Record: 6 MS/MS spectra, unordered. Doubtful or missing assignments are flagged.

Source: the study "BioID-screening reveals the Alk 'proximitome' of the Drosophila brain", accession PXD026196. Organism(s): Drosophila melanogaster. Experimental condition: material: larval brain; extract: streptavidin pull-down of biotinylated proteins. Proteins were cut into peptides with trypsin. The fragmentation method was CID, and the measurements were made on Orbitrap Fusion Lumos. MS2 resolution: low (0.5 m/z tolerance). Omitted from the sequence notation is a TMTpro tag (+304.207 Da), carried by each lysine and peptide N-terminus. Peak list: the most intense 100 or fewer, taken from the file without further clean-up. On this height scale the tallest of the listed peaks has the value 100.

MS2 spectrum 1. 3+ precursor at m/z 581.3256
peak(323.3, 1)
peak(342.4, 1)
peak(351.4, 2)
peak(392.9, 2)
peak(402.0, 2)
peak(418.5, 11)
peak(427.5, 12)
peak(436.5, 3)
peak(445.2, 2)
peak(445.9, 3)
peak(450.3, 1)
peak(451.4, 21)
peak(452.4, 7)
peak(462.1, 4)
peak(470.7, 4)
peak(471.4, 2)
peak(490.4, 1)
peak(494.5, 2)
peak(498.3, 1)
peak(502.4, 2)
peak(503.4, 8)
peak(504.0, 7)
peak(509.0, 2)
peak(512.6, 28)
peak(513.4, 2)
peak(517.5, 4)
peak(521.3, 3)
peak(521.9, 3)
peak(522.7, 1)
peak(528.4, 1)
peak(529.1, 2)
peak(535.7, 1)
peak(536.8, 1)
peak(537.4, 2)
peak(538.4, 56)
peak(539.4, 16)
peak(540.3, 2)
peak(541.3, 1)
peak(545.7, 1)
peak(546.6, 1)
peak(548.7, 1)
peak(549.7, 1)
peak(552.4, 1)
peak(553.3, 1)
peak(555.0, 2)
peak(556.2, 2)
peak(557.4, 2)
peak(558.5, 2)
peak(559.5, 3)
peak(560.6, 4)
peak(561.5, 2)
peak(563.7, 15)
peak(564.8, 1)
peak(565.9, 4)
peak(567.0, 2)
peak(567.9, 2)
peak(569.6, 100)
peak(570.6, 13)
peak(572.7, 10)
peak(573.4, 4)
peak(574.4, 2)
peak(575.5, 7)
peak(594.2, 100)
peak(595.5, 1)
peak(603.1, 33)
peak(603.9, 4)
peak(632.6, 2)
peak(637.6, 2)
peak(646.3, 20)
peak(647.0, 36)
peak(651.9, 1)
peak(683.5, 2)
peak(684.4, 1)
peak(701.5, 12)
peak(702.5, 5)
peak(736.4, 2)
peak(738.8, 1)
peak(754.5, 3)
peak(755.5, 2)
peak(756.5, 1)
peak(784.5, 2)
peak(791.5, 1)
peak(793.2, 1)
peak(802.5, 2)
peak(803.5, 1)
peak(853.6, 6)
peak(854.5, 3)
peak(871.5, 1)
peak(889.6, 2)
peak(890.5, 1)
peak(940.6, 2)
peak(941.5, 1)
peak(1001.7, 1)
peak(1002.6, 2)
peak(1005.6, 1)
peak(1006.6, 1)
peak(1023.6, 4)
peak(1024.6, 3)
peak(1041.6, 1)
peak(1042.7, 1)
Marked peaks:
ion	m/z
y1	451.4
y2	538.4
y3	701.5
y4	802.5
y5	889.6
b5	754.5
b6	853.6
b6 2+	427.5
b7	940.6
b9 2+	603.1
b10 2+	646.3
y3-H2O	683.5
b6-H2O 2+	418.5
b8-H2O	1023.6
b8-H2O 2+	512.6
y1 iso1	452.4
y3-H2O iso1	684.4
y3 iso1	702.5
y4 iso1	803.5
b6 iso1	854.5
y5 iso1	890.5
b7 iso1	941.5
b8-H2O iso1	1024.6
Shortlist:
* SFGGTVSTYSK [very high]

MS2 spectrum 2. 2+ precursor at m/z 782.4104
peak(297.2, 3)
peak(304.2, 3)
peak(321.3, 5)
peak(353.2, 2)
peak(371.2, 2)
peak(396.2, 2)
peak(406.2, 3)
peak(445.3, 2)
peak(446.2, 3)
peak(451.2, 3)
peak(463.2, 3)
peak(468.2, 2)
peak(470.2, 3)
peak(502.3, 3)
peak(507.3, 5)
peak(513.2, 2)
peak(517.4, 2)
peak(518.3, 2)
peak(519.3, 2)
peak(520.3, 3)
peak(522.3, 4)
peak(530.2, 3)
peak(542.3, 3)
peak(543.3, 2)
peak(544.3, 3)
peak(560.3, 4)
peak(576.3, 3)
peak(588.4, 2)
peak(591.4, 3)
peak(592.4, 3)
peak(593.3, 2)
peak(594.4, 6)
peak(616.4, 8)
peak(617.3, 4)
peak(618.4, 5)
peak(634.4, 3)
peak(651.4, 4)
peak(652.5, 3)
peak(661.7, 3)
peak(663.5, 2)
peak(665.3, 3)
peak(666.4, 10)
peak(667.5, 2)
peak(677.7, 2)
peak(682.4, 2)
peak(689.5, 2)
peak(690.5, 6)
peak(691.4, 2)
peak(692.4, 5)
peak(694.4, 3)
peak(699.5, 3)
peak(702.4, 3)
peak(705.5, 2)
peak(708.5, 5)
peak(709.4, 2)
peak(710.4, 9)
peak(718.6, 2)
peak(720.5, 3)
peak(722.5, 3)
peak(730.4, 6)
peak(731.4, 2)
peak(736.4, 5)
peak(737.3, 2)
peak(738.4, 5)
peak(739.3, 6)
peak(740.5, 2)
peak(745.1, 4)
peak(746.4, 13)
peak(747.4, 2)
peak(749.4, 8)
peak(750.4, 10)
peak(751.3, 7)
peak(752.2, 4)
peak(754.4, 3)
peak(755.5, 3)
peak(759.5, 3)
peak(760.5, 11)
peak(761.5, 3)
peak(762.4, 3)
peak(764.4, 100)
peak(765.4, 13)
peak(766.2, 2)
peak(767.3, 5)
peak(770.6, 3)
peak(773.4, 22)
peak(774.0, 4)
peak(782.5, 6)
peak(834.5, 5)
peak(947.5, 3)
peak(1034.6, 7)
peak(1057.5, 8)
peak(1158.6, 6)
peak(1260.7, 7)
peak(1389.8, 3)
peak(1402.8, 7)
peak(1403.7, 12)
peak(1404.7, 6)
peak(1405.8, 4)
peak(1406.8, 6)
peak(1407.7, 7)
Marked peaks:
ion	m/z
y2	304.2
y4	530.2
y6	730.4
y9	1057.5
y10	1158.6
b1	406.2
b2	507.3
b4	705.5
b5	834.5
b6	947.5
b7	1034.6
b9	1260.7
b10	1389.8
y4-NH3	513.2
a3	576.3
precursor-H2O 2+	773.4
y6 iso1	731.4
Shortlist:
* TTPTELSPEER [moderate]

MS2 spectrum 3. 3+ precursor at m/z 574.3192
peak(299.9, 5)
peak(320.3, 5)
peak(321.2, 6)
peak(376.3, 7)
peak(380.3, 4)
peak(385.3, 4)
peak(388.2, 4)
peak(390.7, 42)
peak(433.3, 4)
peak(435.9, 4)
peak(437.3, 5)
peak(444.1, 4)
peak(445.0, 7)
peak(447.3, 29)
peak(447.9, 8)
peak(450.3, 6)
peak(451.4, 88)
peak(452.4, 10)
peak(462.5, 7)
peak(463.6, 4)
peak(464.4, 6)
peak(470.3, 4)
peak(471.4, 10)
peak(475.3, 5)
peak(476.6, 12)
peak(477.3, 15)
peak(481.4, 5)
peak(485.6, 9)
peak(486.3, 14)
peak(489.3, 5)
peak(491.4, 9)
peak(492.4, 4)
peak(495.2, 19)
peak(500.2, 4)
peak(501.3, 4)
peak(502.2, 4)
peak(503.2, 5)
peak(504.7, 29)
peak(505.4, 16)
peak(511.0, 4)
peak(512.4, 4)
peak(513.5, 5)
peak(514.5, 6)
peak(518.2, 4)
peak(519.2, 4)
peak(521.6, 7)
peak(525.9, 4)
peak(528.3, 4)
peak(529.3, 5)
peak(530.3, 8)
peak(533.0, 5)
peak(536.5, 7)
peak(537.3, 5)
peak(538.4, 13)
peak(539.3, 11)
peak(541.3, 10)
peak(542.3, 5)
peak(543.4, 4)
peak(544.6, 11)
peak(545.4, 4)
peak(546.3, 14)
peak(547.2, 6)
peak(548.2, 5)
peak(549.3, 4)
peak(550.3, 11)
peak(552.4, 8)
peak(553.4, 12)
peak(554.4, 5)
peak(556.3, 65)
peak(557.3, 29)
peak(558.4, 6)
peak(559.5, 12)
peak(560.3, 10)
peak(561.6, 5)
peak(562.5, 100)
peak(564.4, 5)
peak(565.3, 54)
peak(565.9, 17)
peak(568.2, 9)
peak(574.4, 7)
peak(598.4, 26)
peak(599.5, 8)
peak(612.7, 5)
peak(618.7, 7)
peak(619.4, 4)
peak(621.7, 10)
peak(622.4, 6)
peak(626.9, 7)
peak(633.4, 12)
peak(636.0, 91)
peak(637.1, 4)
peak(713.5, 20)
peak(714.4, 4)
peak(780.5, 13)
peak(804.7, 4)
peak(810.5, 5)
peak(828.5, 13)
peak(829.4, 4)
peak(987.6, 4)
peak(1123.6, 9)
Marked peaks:
ion	m/z
y1	451.4
y2	598.4
y3	713.5
y4	828.5
y5 2+	471.4
b2	505.4
b3	633.4
b4	780.5
b4 2+	390.7
b5 2+	447.3
b6 2+	504.7
b7	1123.6
b7 2+	562.5
b8 2+	636.0
b7-H2O 2+	553.4
a2	477.3
y1 iso1	452.4
y2 iso1	599.5
y3 iso1	714.4
y4 iso1	829.4
Shortlist:
* TVQM(ox)LDDFK [high]

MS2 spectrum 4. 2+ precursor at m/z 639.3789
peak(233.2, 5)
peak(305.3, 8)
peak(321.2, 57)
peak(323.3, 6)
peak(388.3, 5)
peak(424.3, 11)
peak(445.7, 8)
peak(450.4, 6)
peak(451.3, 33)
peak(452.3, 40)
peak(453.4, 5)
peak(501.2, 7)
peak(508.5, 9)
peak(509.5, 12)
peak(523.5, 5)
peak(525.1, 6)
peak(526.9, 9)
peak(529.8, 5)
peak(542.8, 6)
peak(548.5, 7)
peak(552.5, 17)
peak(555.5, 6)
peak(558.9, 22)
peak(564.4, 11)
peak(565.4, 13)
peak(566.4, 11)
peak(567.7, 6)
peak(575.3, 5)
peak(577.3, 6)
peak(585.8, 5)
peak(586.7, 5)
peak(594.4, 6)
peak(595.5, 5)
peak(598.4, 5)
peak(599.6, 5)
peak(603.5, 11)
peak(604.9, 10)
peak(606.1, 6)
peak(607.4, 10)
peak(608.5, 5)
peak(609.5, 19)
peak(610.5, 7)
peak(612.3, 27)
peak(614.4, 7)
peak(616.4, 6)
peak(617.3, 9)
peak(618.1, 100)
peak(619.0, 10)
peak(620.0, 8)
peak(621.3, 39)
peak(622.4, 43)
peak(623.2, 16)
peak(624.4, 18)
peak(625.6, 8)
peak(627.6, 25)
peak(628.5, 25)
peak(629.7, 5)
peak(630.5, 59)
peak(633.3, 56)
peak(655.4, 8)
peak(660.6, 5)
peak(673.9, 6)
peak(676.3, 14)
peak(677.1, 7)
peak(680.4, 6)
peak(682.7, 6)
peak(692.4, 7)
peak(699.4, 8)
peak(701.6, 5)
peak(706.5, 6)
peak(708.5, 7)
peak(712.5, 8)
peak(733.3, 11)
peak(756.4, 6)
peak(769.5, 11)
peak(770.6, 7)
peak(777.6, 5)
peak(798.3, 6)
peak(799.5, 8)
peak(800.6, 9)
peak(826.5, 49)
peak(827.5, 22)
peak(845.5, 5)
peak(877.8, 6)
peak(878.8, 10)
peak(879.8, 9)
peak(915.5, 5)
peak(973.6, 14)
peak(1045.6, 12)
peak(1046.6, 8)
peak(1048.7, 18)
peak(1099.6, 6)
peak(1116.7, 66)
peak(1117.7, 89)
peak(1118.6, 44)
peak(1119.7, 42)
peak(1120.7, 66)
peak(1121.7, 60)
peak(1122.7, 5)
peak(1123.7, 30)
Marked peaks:
ion	m/z
y1	451.3
y2	598.4
y3	655.4
y4	712.5
y5	769.5
y6	826.5
b1	452.3
b2	509.5
b5	680.4
b3-H2O	548.5
a1	424.3
precursor-H2O 2+	630.5
b1 iso1	453.4
Shortlist:
* FGGGGFK [moderate]

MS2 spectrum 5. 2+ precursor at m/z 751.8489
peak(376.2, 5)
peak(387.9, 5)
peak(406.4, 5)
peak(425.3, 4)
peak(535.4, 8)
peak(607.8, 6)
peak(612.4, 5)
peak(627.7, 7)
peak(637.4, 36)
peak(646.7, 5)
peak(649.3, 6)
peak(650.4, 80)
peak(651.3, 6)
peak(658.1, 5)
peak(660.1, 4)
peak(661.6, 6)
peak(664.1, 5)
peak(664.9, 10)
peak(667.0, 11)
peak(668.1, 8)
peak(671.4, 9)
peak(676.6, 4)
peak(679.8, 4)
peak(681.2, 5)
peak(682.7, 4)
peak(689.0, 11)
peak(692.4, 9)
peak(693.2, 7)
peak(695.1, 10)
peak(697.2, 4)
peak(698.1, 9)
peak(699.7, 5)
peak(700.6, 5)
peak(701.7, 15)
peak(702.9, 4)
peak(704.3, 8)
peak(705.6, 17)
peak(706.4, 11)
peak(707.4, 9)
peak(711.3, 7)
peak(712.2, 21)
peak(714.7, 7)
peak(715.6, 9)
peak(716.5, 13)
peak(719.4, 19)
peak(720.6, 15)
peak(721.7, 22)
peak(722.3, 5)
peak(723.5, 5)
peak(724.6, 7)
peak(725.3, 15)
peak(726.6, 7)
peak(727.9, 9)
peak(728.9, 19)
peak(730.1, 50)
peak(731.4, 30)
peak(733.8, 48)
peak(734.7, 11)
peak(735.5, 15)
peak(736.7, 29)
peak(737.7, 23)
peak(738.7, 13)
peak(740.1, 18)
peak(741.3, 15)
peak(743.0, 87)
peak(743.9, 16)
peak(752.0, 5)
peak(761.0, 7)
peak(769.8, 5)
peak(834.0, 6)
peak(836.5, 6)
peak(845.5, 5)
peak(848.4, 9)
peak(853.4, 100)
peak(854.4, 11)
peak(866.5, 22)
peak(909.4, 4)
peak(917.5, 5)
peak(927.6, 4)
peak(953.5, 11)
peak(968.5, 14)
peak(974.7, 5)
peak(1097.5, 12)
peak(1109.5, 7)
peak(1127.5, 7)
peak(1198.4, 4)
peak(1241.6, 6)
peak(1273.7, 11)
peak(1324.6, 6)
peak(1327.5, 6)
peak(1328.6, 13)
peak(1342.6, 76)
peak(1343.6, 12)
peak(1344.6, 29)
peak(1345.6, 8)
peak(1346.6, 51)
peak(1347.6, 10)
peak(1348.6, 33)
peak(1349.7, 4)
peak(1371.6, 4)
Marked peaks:
ion	m/z
y4	376.2
y7	637.4
y9	853.4
y10	968.5
y11	1097.5
b1	406.4
b2	535.4
b3	650.4
b5	866.5
b6	953.5
b8	1127.5
b10	1241.6
b11	1328.6
b4-H2O	719.4
b5-H2O	848.4
b8-H2O	1109.5
precursor-H2O 2+	743.0
b3 iso1	651.3
y9 iso1	854.4
Shortlist:
* TEDSESSSGGSR [very high]

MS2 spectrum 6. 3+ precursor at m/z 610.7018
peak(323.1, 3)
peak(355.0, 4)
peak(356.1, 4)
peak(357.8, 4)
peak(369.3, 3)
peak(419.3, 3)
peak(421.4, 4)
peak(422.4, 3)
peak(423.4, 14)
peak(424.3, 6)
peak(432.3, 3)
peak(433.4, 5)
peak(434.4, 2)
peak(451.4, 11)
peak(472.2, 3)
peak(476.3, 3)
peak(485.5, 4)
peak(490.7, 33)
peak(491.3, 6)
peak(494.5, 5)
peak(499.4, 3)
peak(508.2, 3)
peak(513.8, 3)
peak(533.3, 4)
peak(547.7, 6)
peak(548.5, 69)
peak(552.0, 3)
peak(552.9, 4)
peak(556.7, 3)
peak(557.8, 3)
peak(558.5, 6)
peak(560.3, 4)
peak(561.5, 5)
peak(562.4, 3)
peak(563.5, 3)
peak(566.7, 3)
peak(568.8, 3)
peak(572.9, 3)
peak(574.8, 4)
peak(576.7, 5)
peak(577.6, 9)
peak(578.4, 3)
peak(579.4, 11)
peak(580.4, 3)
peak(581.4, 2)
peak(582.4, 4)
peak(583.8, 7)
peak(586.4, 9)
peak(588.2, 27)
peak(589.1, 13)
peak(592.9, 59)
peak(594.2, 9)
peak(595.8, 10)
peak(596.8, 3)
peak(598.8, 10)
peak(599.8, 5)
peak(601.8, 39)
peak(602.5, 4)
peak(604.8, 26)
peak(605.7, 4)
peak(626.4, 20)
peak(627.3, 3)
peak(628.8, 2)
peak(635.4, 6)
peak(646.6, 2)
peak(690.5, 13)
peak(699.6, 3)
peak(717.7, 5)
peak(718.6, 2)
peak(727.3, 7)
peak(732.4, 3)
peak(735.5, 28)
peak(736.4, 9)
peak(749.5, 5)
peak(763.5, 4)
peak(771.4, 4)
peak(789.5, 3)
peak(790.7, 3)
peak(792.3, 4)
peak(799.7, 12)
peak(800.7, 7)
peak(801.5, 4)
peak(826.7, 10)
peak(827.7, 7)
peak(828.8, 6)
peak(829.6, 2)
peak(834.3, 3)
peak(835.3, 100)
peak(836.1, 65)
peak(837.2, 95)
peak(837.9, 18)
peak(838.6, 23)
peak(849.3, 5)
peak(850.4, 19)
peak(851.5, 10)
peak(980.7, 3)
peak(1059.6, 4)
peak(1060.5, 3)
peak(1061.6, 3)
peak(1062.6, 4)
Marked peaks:
ion	m/z
y1	451.4
y2	579.4
y4	735.5
y5	850.4
b3	980.7
b3 2+	490.7
b4 2+	548.5
b6 2+	626.4
b7 2+	690.5
precursor-H2O 3+	604.8
y2 iso1	580.4
y4 iso1	736.4
y5 iso1	851.5
Shortlist:
* KQDDGVQK [high]